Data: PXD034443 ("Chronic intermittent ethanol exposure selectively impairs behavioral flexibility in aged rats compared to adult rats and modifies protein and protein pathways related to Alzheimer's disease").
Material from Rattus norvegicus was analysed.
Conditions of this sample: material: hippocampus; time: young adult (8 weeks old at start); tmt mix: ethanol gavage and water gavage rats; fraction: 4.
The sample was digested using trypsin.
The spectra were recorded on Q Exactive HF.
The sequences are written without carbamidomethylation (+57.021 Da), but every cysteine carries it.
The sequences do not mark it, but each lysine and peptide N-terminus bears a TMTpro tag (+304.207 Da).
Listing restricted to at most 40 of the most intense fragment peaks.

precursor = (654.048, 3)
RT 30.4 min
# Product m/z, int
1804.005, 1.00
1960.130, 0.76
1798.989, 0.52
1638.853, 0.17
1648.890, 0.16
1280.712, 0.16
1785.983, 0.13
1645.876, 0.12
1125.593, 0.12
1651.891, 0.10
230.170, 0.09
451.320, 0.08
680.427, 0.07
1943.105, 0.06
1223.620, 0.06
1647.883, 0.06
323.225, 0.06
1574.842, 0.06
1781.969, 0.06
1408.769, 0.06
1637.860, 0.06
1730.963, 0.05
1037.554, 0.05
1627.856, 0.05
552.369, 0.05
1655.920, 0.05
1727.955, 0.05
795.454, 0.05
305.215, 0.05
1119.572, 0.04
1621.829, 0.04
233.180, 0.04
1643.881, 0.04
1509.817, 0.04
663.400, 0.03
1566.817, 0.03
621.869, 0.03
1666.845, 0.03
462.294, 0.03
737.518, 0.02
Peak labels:
| m/z | ion |
|---|---|
| 305.215 | cleaved tag |
| 451.320 | y1 |
| 462.294 | b3(2+) |
| 552.369 | y2 |
| 663.400 | y3-NH3 |
| 680.427 | y3 |
| 737.518 | b1 |
| 795.454 | y4 |
| 1037.554 | y7 |
| 1223.620 | y9 |
| 1280.712 | b7 |
| 1408.769 | b8 |
| 1509.817 | b9 |
| 1960.130 | p |
Best hit: KGEGGQN[+0.9840]QTK
Estimated probability: 90%
Other possibilities: none
Modified residues: deamidation on N7
Formula: C65[13C]21H145N17[15N]6O27
Monoisotopic mass: 1959.1207 Da
Intensity explained: 32%
Bonds covered: 6 of 9
From protein: Ribosome-binding protein 1 (Rrbp1, F1M853)